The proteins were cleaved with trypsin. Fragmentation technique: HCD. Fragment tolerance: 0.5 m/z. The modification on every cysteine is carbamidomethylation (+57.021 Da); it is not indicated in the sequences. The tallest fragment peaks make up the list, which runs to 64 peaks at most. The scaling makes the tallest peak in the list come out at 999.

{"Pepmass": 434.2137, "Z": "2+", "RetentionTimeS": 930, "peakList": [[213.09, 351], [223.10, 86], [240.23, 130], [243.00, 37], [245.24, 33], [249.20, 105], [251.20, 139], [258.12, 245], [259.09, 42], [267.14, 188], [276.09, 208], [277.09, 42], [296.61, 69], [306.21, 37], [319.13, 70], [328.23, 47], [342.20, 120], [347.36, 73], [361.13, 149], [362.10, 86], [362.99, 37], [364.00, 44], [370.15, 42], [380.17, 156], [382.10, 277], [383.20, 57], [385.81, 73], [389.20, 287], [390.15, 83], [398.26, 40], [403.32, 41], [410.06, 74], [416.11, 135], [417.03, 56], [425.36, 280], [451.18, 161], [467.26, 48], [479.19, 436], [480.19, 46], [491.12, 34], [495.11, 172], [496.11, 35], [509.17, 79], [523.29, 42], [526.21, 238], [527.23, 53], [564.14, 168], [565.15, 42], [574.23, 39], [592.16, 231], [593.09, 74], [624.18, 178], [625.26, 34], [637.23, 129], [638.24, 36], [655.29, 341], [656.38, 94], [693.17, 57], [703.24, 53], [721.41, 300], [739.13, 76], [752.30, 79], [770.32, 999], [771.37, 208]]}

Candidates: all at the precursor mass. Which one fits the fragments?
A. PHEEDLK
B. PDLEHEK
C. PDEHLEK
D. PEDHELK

PDEHLEK, listed as C. The counts of b and y ions that match are 5 for A, 10 for B, 15 for C and 9 for D.

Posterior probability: 99%
Annotated peaks: 276.09 [y2], 389.20 [y3], 526.21 [y4], 655.29 [y5], 770.32 [y6], 213.09 [b2], 342.20 [b3], 479.19 [b4], 240.23 [b4²⁺], 592.16 [b5], 721.41 [b6], 361.13 [b6²⁺], 258.12 [y2-H2O], 752.30 [y6-H2O], 574.23 [b5-H2O], 703.24 [b6-H2O], 451.18 [a4], 425.36 [prec-H2O²⁺], 390.15 [y3+i], 480.19 [b4+i], 527.23 [y4+i], 593.09 [b5+i], 656.38 [y5+i], 771.37 [y6+i]